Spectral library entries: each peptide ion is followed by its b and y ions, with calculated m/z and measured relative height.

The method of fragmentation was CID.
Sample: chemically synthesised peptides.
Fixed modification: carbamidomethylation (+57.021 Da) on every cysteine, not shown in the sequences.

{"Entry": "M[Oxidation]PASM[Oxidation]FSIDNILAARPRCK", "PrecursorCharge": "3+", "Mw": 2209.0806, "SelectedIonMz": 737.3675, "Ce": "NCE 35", "mz_values": [245.095,316.133,403.165,550.200,599.846,657.359,697.268,713.901,716.398,757.417,830.951,897.384,904.469,947.985,952.479,983.503,1012.411,1032.030], "intensity_values": [200,300,100,200,900,800,200,800,10000,1801,3101,100,1300,4900,100,2100,200,800], "ann": ["b2","b3","b4","b5","y10++","y11++","b6","y12++","y5","y13++","y14++","b8","y15++","y16++","b17++","y17++","b9","y18++"]}

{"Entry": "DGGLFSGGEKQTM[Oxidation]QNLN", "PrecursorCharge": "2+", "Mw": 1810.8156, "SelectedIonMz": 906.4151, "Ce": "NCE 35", "mz_values": [343.161,488.246,490.230,577.262,618.288,635.282,726.825,735.338,736.329,783.846,791.880,820.347,840.388,848.902,864.388,948.442,992.483,1076.501,1121.526,1177.548,1178.547,1235.568,1322.600,1324.584,1452.642], "intensity_values": [200,200,400,300,300,400,900,300,300,1700,1200,600,10000,1000,300,300,400,800,100,600,400,400,500,1100,600], "ann": ["b4","y4","b5","b6","y11++","y5","b14++","y13++","y6","b15++","y14++","b9","b16++","y16++","y7","b10","y8","b11","y9","b12","y10","y11","y12","b13","b14"]}

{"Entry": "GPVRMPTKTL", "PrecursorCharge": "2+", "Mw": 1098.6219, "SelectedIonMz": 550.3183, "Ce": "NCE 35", "mz_values": [233.150,361.245,410.251,434.247,462.292,473.281,484.771,521.807,541.292,559.345,638.344,690.385,739.392,846.487,867.487,968.535], "intensity_values": [900,1300,700,2300,300,100,10000,400,8501,200,200,300,5400,200,4399,300], "ann": ["y2","y3","b4","b8++","y4","y8++","b9++","y9++","b5","y5","b6","y6","b7","y7","b8","b9"]}

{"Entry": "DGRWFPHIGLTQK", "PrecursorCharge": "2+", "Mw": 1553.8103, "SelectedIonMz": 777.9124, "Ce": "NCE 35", "mz_values": [329.157,376.219,447.264,448.712,489.303,505.254,515.236,533.765,546.325,590.307,613.838,640.830,659.409,662.305,691.888,704.860,720.399,759.357,796.468,893.520,896.416,1009.500,1040.589,1066.522,1179.606,1226.668,1280.653,1408.712], "intensity_values": [400,600,100,400,200,400,500,700,2600,600,100,700,1400,3401,400,1300,10000,1600,400,3000,2000,3301,300,400,1200,400,200,100], "ann": ["b3","y3","y8++","b7++","y4","b8++","b4","b9++","y5","b10++","y10++","b11++","y6","b5","y11++","b12++","y12++","b6","y7","y8","b7","b8","y9","b9","b10","y10","b11","b12"]}

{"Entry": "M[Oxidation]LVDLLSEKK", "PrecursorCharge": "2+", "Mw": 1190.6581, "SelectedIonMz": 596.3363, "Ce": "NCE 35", "mz_values": [261.127,275.208,360.195,404.250,466.277,475.222,491.282,522.819,588.306,604.366,701.390,717.451,788.422,832.477,917.465,931.546,1044.630,1045.560], "intensity_values": [3101,2700,4900,500,700,3899,3799,400,1300,1899,1300,6602,500,10000,1400,9199,500,800], "ann": ["b2","y2","b3","y3","y8++","b4","y4","y9++","b5","y5","b6","y6","b7","y7","b8","y8","y9","b9"]}

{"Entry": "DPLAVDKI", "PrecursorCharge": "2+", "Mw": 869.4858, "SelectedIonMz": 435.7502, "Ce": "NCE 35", "mz_values": [132.102,213.087,260.197,326.171,329.710,370.203,375.224,378.237,397.208,474.292,496.277,545.329,611.304,658.413,739.398], "intensity_values": [700,1200,700,5698,2100,1500,2500,2100,7798,9302,2500,10000,1300,2900,4600], "ann": ["y1","b2","y2","b3","y6++","b7++","y3","y7++","b4","y4","b5","y5","b6","y6","b7"]}

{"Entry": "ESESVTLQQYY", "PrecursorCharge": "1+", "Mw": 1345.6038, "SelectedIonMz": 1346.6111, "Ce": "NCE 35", "mz_values": [433.157,473.203,532.225,601.262,633.273,714.346,746.357,815.393,874.415,914.462,1001.494,1002.474,1130.536,1165.537], "intensity_values": [128,513,513,2693,385,1282,1154,3462,2179,897,1538,4614,1923,10000], "ann": ["b4","y3","b5","y4","b6","y5","b7","y6","b8","y7","y8","b9","y9","b10"]}

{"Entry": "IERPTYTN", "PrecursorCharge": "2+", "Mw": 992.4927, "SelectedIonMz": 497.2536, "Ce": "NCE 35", "mz_values": [234.108,243.134,380.703,397.172,399.235,431.227,440.712,595.272,597.336,751.373,760.399,861.446,880.416], "intensity_values": [5713,1143,571,857,5142,3999,857,4570,2000,3142,6284,10000,571], "ann": ["y2","b2","b6++","y3","b3","b7++","y7++","y5","b5","y6","b6","b7","y7"]}

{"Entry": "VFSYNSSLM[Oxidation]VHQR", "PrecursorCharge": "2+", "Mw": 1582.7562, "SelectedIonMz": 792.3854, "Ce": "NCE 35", "mz_values": [247.144,303.178,334.176,400.216,440.236,443.732,487.248,497.239,539.305,544.269,611.282,625.801,641.300,669.317,686.340,698.314,705.330,742.851,785.346,799.424,886.456,898.430,973.488,1045.466,1087.531,1144.534,1250.595,1281.593,1337.627,1409.652], "intensity_values": [300,1899,600,100,5200,300,300,200,3000,1000,600,2900,300,10000,3601,1000,300,4199,600,1500,3101,700,4600,900,3899,1000,800,2400,1600,1600], "ann": ["b2","y2","b3","y6++","y3","y7++","y8++","b4","y4","y9++","b5","y10++","b11++","y11++","y5","b6","b12++","y12++","b7","y6","y7","b8","y8","b9","y9","b10","y10","b11","y11","b12"]}

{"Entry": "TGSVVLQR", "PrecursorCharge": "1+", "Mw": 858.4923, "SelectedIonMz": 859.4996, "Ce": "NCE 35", "mz_values": [303.178,345.177,416.262,444.245,515.330,557.329,614.398,685.388,701.430,758.452], "intensity_values": [2615,7231,6924,10000,4922,3999,3845,4307,7075,2307], "ann": ["y2","b4","y3","b5","y4","b6","y5","b7","y6","y7"]}